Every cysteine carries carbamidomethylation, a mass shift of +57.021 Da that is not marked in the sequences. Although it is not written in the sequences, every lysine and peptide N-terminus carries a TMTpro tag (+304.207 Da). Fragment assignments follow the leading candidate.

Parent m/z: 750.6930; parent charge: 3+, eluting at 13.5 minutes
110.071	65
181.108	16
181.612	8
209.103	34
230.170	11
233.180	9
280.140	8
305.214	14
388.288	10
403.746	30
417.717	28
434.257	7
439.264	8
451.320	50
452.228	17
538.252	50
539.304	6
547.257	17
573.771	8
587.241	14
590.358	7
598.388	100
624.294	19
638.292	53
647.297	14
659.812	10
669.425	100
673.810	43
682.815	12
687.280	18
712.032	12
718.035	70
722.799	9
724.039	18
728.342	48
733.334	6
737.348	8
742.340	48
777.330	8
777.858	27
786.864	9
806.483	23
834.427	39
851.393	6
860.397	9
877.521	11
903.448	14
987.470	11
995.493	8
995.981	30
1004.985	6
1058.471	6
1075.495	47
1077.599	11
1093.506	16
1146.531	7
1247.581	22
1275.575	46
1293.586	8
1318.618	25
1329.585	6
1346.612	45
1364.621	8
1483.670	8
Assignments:
| m/z | ion |
|---|---|
| 451.320 | y1 |
| 598.388 | y2 |
| 669.425 | y3 |
| 806.483 | y4 |
| 403.746 | y4++ |
| 877.521 | y5 |
| 439.264 | y5++ |
| 1077.599 | y7 |
| 539.304 | y7++ |
| 434.257 | b1 |
| 590.358 | b2 |
| 834.427 | b4 |
| 417.717 | b4++ |
| 587.241 | b7++ |
| 687.280 | b9++ |
| 722.799 | b10++ |
| 903.448 | b5-H3PO4 |
| 452.228 | b5-H3PO4++ |
| 1075.495 | b7-H3PO4 |
| 538.252 | b7-H3PO4++ |
| 1146.531 | b8-H3PO4 |
| 573.771 | b8-H3PO4++ |
| 1275.575 | b9-H3PO4 |
| 638.292 | b9-H3PO4++ |
| 1346.612 | b10-H3PO4 |
| 673.810 | b10-H3PO4++ |
| 1483.670 | b11-H3PO4 |
| 742.340 | b11-H3PO4++ |
| 777.858 | b12-H3PO4++ |
| 851.393 | b13-H3PO4++ |
| 718.035 | precursor-H3PO4+++ |
| 181.108 | internal-AH-CO |
| 209.103 | internal-AH |
| 280.140 | internal-AHA |
| 110.071 | imm H |
| 305.214 | intact tag |
Rank 1: EREDS[+79.9663]GDAEAHAFK
Confidence in the match: confident
Theoretical neutral mass: 2249.0611 Da | Precursor mass error: -1.7 ppm | Share of listed intensity explained: 74% | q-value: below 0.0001 | Protein: Bromodomain-containing protein 7 (BRD7, Q9NPI1) | Location: 275-288 | Protein's organism: Homo sapiens | Precursor neutral mass: 2249.057 Da

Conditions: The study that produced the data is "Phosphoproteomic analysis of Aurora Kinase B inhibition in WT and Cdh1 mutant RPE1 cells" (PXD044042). The material is from Homo sapiens. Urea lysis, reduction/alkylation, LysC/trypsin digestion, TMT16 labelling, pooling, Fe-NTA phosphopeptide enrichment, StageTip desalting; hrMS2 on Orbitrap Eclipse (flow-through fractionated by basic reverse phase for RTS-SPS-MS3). The digestion used trypsin. Run on Orbitrap Eclipse, fragmented with HCD.